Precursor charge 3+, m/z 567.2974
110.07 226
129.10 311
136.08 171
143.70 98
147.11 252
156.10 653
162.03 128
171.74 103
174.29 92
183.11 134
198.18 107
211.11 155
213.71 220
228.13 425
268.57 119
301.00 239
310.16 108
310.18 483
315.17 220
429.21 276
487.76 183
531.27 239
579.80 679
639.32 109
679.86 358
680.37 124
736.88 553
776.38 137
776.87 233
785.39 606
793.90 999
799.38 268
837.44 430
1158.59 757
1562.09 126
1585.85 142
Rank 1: INNK[Lactyl]PSHGSLNGVYK [75%]; other [25%]
Measured neutral mass: 1698.870 Da
What each peak is:
Imm-H: 110.07
y1-H2O: 129.10
Imm-Y: 136.08
y1: 147.11
b2-NH3: 211.11
b2: 228.13
y2: 310.18
NK[Lactyl] internal: 315.17
NNK[Lactyl] internal: 429.21
y9++: 487.76
y10++: 531.27
y11++: 579.80
y12++: 679.86
y13++: 736.88
y14-NH3++: 785.39
y14++: 793.90
y8: 837.44
y11: 1158.59

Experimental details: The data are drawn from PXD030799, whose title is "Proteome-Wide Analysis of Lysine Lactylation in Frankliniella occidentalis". The specimen is from Frankliniella sp. BIOUG14947-G11. Experimental condition: material: whole insect; extract: anti-lactyllysine immunoaffinity enrichment. The proteins underwent trypsin digestion. For these measurements the instrument was Q Exactive HF and fragmentation was done by HCD.